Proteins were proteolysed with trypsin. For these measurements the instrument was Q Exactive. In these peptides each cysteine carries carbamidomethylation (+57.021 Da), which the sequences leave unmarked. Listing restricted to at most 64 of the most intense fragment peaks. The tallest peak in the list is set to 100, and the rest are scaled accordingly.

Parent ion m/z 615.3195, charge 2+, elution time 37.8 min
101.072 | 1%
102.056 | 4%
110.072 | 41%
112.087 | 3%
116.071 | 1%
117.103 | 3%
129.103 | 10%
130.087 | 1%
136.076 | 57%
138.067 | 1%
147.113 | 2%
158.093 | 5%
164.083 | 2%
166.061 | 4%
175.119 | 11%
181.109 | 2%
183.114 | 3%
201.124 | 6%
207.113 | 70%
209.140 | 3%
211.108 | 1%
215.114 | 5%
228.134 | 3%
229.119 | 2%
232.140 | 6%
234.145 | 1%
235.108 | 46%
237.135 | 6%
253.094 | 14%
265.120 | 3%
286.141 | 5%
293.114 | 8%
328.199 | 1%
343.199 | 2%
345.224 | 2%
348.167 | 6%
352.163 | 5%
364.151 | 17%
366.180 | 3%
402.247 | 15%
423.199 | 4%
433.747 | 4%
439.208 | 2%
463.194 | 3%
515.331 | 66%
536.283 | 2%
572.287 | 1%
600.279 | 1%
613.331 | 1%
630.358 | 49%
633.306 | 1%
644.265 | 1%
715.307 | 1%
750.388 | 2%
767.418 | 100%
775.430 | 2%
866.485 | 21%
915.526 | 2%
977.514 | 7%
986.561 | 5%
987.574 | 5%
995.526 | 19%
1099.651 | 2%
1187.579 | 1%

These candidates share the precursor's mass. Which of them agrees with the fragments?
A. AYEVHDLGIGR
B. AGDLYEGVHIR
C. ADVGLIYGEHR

Choose A, AYEVHDLGIGR.

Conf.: very high, 99%
Peak labels: 102.056 imm(E) | 110.072 imm(H) | 112.087 imm(R-NH3) | 136.076 imm(Y) | 158.093 y1-NH3 | 175.119 y1 | 201.124 internal EV-CO | 207.113 a2 | 209.140 internal VH-CO | 211.108 internal EV-H2O | 215.114 y2-NH3 | 228.134 internal GIG | 229.119 internal EV | 232.140 y2 | 235.108 b2 | 237.135 internal VH | 253.094 internal HD | 265.120 internal YE-CO | 286.141 internal DLG | 293.114 internal YE | 328.199 y3-NH3 | 345.224 y3 | 348.167 internal EVH-H2O | 352.163 internal VHD | 364.151 b3 | 366.180 internal EVH | 402.247 y4 | 423.199 internal HDLG | 433.747 y8 2+ | 515.331 y5 | 572.287 a5 | 600.279 b5 | 613.331 y6-NH3 | 630.358 y6 | 715.307 b6 | 750.388 y7-NH3 | 767.418 y7 | 866.485 y8 | 977.514 y9-H2O | 995.526 y9